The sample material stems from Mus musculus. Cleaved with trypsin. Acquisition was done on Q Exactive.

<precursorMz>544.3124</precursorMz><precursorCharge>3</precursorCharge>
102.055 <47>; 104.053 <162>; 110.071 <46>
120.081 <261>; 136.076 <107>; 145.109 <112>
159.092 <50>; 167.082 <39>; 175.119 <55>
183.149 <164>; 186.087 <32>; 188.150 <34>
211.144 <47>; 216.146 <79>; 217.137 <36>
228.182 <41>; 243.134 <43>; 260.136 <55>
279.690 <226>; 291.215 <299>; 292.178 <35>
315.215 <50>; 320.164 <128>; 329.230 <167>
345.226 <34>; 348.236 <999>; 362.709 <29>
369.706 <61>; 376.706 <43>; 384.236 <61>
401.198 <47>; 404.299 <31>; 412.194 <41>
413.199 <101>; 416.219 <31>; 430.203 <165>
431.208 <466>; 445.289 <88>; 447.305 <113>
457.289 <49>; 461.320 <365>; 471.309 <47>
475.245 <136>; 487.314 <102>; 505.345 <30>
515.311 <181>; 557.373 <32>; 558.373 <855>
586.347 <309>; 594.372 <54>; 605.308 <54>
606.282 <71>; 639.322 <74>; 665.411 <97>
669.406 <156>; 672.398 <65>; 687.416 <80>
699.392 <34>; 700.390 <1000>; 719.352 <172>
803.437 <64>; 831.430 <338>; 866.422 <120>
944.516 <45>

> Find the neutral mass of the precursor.
M = (m/z − 1.00728) × 3 = 1629.915 Da.

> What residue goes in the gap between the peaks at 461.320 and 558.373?
The two peaks differ by 97.053; this matches proline (P), residue mass 97.053.

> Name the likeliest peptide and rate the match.
1. (+144.10)-ALWANMLEPLGK(+144.10) (prob. 0.99)

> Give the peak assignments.
291.215 -> y1 | 348.236 -> y2 | 461.320 -> y3 | 558.373 -> y4 | 279.690 -> y4++ | 687.416 -> y5 | 216.146 -> b1 | 329.230 -> b2 | 515.311 -> b3 | 586.347 -> b4 | 700.390 -> b5 | 831.430 -> b6 | 944.516 -> b7 | 669.406 -> y5-H2O | 699.392 -> y11-H2O++ | 188.150 -> a1 | 487.314 -> a3 | 672.398 -> a5 | 803.437 -> a6 | 183.149 -> internal PL-CO | 186.087 -> internal AN | 211.144 -> internal PL | 243.134 -> internal LE | 102.055 -> imm. E | 104.053 -> imm. M | 159.092 -> imm. W | 145.109 -> tag ion